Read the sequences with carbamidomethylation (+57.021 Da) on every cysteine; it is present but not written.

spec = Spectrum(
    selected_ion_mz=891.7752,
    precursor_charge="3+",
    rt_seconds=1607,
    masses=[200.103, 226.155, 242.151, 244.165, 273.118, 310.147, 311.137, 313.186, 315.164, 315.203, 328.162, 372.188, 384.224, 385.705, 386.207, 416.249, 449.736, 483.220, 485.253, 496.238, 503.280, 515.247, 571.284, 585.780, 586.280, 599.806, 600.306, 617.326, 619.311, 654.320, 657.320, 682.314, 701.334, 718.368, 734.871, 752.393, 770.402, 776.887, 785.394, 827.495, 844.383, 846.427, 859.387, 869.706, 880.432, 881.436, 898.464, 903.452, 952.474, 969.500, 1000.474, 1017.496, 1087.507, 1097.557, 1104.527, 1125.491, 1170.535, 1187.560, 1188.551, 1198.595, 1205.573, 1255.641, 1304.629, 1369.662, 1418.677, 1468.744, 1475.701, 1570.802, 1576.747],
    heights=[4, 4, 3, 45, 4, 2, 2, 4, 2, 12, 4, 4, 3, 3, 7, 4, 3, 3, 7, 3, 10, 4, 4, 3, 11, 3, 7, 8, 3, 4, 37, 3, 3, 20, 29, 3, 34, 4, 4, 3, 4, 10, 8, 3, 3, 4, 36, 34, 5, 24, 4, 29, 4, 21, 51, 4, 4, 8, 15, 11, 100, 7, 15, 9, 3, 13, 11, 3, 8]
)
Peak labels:
1205.573,y12
1104.527,y11
244.165,y2
657.320,b6
898.464,b8
770.402,b7
903.452,y9
734.871,b14^2
1017.496,y10
969.500,b9
1097.557,b10
718.368,y7
1304.629,y13
1188.551,y12-NH3
1468.744,b14
315.203,y3
586.280,b5
1198.595,b11
1475.701,y15
846.427,y8
503.280,y5
1369.662,b13
1576.747,y16
1187.560,y12-H2O
617.326,y6
485.253,b9^2
600.306,y6-NH3
386.207,b3
1255.641,b12
952.474,y19^2
372.188,TGNV internal
273.118,TGN internal
776.887,b15-NH3^2
1087.507,y11-NH3
1000.474,y10-NH3
226.155,y2-H2O
881.436,b8-NH3
844.383,y17-NH3^2
416.249,y4
313.186,ALQ internal
200.103,QA internal
328.162,QAQ internal
515.247,b4
785.394,b15^2
1418.677,y14
242.151,LQ internal
619.311,b12-H2O^2
385.705,b7^2
599.806,b11^2
752.393,b7-H2O
384.224,AALQ internal
449.736,b8^2
701.334,y7-NH3
315.164,NVT internal
Possible sequences:
1. KEQEAALQAQTGNVTSNGQTNSTAPK - 99%
Formula: C108H181N35O44
Calculated mass: 2672.3002 Da
Error: +1.3 ppm
Bonds covered: 22 of 25
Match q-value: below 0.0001
Protein's organism: Nasonia vitripennis
Order not fixed by the main ion series: K1-Q3, P25-K26

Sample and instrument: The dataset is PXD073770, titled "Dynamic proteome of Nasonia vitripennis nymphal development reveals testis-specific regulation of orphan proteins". Species of origin: Nasonia vitripennis. Enzyme: trypsin. Acquisition instrument: Q Exactive HF.